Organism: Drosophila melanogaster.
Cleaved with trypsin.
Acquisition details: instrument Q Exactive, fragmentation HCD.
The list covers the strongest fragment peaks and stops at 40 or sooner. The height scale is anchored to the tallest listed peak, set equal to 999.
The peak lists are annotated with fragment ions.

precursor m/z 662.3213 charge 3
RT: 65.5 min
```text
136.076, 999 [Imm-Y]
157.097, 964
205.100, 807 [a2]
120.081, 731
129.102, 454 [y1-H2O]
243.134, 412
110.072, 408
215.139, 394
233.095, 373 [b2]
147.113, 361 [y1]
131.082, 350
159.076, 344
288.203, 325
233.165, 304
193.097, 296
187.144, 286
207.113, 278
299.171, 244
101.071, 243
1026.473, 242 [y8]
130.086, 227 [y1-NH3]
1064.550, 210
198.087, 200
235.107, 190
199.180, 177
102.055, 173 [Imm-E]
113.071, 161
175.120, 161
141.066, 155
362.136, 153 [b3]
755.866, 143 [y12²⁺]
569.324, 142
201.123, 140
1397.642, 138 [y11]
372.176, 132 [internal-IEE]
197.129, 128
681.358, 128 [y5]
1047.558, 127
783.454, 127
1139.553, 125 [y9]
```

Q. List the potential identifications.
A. TMELIEELTEDKENYK
Est. probability: 99%

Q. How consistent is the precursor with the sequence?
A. The calculated m/z comes out at 662.3188, for an error of +3.7 ppm.